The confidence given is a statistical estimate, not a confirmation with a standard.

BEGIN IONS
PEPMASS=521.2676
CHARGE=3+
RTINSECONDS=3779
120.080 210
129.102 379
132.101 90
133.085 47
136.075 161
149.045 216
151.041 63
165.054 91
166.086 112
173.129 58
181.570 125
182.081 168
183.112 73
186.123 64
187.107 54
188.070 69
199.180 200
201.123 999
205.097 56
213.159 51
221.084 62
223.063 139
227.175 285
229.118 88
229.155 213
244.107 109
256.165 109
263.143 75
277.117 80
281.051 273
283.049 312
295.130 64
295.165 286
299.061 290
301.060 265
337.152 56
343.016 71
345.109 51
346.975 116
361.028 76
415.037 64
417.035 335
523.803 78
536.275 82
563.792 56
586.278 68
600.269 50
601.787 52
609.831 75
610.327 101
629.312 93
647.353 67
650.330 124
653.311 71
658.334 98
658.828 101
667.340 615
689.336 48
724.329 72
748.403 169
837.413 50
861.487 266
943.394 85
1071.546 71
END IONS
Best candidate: DLDGDGKITRVEML, 99%
Precursor error: -0.5 ppm
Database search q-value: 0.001
Protein match: Visinin-like protein 1 (VSNL1, P62760)
Position in protein: 109-122
What each peak is:
| m/z | ion |
|---|---|
| 132.101 | y1 |
| 201.123 | a2 |
| 229.118 | b2 |
| 263.143 | y2 |
| 523.803 | y9++ |
| 536.275 | b10++ |
| 609.831 | y11++ |
| 647.353 | y5 |
| 650.330 | b12++ |
| 658.334 | y12-H2O++ |
| 658.828 | y12-NH3++ |
| 667.340 | y12++ |
| 748.403 | y6 |
| 861.487 | y7 |
| 1071.546 | b10 |

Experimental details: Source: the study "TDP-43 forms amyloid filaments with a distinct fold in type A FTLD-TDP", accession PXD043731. The sample was sourced from Homo sapiens. Enzyme used for proteolysis: chymotrypsin. The measurements used Orbitrap Eclipse as the mass spectrometer and HCD for fragmentation.